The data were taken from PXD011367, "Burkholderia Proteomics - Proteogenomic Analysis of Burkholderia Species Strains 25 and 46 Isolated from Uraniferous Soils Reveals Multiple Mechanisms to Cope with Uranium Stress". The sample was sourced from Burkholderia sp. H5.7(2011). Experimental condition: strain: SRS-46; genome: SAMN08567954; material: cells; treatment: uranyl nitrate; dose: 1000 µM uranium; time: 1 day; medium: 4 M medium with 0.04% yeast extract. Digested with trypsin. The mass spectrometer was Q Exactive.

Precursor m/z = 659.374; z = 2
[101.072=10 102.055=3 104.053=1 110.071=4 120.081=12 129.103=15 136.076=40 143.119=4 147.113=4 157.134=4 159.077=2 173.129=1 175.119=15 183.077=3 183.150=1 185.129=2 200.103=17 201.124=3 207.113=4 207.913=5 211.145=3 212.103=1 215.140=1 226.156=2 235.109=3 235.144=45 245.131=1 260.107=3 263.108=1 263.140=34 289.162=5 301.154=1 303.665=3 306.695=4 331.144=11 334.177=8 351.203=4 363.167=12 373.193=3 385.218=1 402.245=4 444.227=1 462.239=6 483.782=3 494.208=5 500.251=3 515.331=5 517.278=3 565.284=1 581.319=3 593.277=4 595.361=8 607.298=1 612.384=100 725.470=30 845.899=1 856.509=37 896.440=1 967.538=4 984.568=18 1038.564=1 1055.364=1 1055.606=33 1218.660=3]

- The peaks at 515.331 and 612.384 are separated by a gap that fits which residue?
  Taking the difference yields 97.053, in agreement with proline (P), residue mass 97.053.

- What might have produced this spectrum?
  VYAQMIPILNR, 0.99

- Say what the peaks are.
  {"101.07": "imm(Q)", "104.05": "imm(M)", "136.08": "imm(Y)", "175.12": "y1", "183.15": "int. IP-CO", "200.10": "int. AQ", "207.11": "int. YA-CO", "211.15": "int. IP", "235.11": "int. YA", "235.14": "a2", "245.13": "b2-H2O", "260.11": "int. QM", "263.14": "b2", "289.16": "y2", "306.70": "y5 2+", "331.14": "int. AQM", "334.18": "b3", "363.17": "int. YAQ", "373.19": "int. QMI", "385.22": "y3-NH3", "402.25": "y3", "444.23": "b4-H2O", "462.24": "b4", "494.21": "int. YAQM", "515.33": "y4", "565.28": "a5", "593.28": "b5", "595.36": "y5-NH3", "612.38": "y5", "725.47": "y6", "856.51": "y7", "967.54": "y8-NH3", "984.57": "y8", "1055.61": "y9", "1218.66": "y10"}

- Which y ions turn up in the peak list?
  y1, y2, y3, y4, y5, y6, y7, y8, y9 and y10.

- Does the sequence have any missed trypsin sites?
  No.

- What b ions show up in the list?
  b2, b3, b4 and b5.

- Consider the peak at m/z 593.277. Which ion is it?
  m/z 593.277 = b5; the first 5 residues (VYAQM), charge 1+.